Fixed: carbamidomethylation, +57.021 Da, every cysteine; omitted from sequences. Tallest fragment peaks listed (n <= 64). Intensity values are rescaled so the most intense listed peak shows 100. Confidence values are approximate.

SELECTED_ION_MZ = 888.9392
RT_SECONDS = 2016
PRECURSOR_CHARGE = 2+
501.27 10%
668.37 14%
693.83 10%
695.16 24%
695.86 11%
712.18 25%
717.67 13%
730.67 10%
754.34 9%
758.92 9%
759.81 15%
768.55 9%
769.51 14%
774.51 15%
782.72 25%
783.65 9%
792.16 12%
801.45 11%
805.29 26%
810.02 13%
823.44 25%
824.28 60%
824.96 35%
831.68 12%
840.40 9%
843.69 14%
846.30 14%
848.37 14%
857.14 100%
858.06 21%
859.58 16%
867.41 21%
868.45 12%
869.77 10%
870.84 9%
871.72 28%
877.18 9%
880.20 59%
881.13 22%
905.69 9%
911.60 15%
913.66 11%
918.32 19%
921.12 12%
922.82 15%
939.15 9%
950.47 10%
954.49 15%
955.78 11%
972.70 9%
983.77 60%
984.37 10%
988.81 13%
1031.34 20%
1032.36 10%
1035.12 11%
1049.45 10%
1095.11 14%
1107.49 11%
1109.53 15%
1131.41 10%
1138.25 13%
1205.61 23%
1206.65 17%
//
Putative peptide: DIDEVSSLLHTSVM(ox)SK - high, 99%
Formula: C74H125N19O29S; Error: +1.5 ppm; Cleavages seen: 5 of 15; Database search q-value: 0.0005; Protein match: T-complex protein 1 subunit theta (CCT8, A0A9L0T8Z9); Position in protein: 156-171; Protein's organism: Equus caballus; Precursor neutral mass: 1775.864 Da
Interpreted peaks:
precursor-H2O²⁺ 880.20
y7 805.29
y11 1205.61
y9 1031.34
y8 918.32
y11+i 1206.65
b10 1109.53
b9-H2O 954.49
y6 668.37
y9+i 1032.36

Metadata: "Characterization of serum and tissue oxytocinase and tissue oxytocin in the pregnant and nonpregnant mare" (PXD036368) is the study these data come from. The sample was sourced from Equus caballus. Protein digestion was performed with trypsin. Instrument used: Orbitrap Fusion. MS2 resolution: low (0.5 m/z tolerance).